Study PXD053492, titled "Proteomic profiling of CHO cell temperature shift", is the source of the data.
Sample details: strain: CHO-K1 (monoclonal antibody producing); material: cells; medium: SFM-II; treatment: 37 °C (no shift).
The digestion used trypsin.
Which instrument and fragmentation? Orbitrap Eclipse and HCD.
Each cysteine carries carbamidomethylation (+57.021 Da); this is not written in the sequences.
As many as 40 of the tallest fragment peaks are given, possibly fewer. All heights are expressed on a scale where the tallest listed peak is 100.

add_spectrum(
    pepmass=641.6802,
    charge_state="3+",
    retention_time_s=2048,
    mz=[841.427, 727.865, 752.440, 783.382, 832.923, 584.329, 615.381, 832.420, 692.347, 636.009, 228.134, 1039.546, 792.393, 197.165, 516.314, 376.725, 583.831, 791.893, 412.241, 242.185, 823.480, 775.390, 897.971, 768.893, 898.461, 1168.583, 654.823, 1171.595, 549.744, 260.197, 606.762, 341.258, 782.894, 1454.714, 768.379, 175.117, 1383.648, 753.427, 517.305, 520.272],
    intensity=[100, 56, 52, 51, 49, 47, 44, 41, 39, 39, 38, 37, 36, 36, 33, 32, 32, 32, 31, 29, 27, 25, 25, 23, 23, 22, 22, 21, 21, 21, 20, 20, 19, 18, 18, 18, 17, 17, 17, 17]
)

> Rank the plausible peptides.
KIVQASQESEAHVQQLK
Certainty: near certain

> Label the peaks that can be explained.
| m/z | ion |
|---|---|
| 260.197 | y2 +LK |
| 516.314 | y4 +QQ |
| 615.381 | y5 +V |
| 752.440 | y6 +H |
| 376.725 | y6^2 |
| 823.480 | y7 +A |
| 412.241 | y7^2 |
| 1039.546 | y9 +SE |
| 520.272 | y9^2 |
| 1168.583 | y10 +E |
| 692.347 | y12^2 +SQ |
| 1454.714 | y13 +A |
| 727.865 | y13^2 |
| 791.893 | y14^2 +Q |
| 841.427 | y15^2 +V |
| 897.971 | y16^2 +I |
| 242.185 | b2 +KI |
| 341.258 | b3 +V |
| 1171.595 | b11 |
| 654.823 | b12^2 +H |
| 832.420 | b15^2 +VQQ |
| 782.894 | y14-18^2 |
| 783.382 | y14-17^2 |
| 832.923 | y15-17^2 |
| 636.009 | parent-17^3 |
| 228.134 | internal VQ |
| 792.393 | y14^2 isotope |

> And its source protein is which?
Protein unc-84-like B (Sun2, G3I2J5), residues 389 to 405.

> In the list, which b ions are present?
b2, b3, b11, b12 and b15.

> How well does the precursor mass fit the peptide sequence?
Theory gives m/z 641.6813; the error is then -1.7 ppm.